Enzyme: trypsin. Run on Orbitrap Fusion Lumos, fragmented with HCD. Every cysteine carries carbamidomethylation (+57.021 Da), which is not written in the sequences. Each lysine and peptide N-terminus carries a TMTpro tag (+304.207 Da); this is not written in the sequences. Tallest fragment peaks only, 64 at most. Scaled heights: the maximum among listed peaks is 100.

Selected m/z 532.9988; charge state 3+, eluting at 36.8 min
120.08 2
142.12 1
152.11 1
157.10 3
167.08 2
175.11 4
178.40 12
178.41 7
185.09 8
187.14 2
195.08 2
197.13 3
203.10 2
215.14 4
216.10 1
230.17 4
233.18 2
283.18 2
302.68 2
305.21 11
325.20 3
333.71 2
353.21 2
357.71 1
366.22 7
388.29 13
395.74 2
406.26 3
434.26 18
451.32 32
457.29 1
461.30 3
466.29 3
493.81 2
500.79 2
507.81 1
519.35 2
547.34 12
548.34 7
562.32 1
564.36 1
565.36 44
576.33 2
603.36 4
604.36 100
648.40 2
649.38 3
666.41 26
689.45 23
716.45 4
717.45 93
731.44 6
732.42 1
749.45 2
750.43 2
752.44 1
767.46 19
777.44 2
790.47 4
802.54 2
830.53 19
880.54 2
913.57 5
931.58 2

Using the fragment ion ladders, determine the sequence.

Precursor (3+) at m/z 532.9988: neutral mass 1595.975 Da.

y series, read from the C-terminus, starting from water plus a proton (19.018):
y1 451.32: +432.30 = K(+304.21)
y2 565.36: +114.04 = N
y3 666.41: +101.05 = T
y4 767.46: +101.05 = T
y5 880.54: +113.08 = L/I
From the last y ion to the whole peptide (MH+): 716.44 = a stretch of undetermined residues

b ladder, starting at 1.007 for a proton, read from the N-terminus:
b1 434.26: +433.25 = E with the terminal +304.21
b2 547.34: +113.08 = L/I
b3 604.36: +57.02 = G
b4 717.45: +113.09 = L/I
b5 830.53: +113.08 = L/I
b6 931.58: +101.05 = T
From the last b ion up to MH+ less water: 647.39 = a stretch of undetermined residues

Record: peptide EIGILTTNK, matched; mass 1595.974 Da, calculated. The steps do not tell L from I, so the letters chosen there are not shown by the ladders.

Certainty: 99%
Ions assigned: y1 451.32, y2 565.36, y2²⁺ 283.18, y3 666.41, y3²⁺ 333.71, y4 767.46, y5 880.54, b1 434.26, b2 547.34, b3 604.36, b4 717.45, b5 830.53, b6 931.58, y2-NH3 548.34, y3-H2O 648.40, y3-NH3 649.38, y3-NH3²⁺ 325.20, y4-H2O 749.45, y4-NH3 750.43, b6-H2O 913.57, a1 406.26, a2 519.35, a4 689.45, a5 802.54, int. TT-CO 175.11, int. TT-H2O 185.09, int. LT-CO 187.14, int. LT-H2O 197.13, int. TT 203.10, int. LT 215.14, int. TN 216.10, intact tag 305.21